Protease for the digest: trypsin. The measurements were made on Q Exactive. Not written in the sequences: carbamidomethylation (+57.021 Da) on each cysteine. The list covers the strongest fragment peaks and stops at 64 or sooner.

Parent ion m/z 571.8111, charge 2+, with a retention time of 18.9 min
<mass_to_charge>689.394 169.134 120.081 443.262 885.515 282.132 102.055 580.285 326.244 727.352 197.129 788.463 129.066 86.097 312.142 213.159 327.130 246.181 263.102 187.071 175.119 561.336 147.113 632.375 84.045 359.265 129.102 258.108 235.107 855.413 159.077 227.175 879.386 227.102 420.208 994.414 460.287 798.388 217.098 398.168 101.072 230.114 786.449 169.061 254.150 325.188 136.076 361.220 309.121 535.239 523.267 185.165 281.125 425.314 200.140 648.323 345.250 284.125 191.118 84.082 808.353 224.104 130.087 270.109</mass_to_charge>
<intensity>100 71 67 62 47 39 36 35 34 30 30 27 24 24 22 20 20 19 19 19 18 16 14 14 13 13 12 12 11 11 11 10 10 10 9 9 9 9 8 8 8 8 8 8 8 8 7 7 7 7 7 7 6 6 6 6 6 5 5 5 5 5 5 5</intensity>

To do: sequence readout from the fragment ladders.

The precursor sits at m/z 571.8111 with charge 2+, so the neutral mass is 1141.608 Da.

y ions: C-terminus first, starting mass water plus a proton (19.018):
y1 175.119: +156.101 = R
y3 361.220: +186.101 = a gap that fits S + V (order open)
y4 460.287: +99.067 = V
y5 561.336: +101.049 = T
y6 632.375: +71.039 = A
y7 689.394: +57.019 = G
y8 788.463: +99.069 = V
y9 885.515: +97.052 = P
End of the y ladder to MH+: 257.10 = a gap that fits A + W, or C(+57.02) + P, or E + Q (order open)

The b ladder begins at 1.007 (a proton) and is read from the N-terminus:
b? 129.066: +128.059 = a gap that fits Q, or A + G (order open)
b? 258.108: +129.042 = E

So far the sequence reads [gap 128.059]EPVGATV[gap 186.101]R, with masses in place of the unread parts.

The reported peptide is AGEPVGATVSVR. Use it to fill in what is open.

The gap of 128.059 is AG, calculated 128.059.
The gap of 186.101 is SV, calculated 186.100.
Peptide mass: 1141.609 Da (calculated).

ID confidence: 0.99
Peak labels:
689.394: y7
443.262: y9^2+
885.515: y9
102.055: imm(E)
788.463: y8
129.066: b2
175.119: y1
561.336: y5
632.375: y6
84.045: imm(E-18)
258.108: b3
460.287: y4
101.072: a2
230.114: a3
254.150: int PVG
325.188: int PVGA
361.220: y3
284.125: int GEP
Probably mixed in: EGTGAFGYNAR (2+, m/z 571.76): b2 187.071, y5 580.285, y6 727.352, y7 798.388, y8 855.413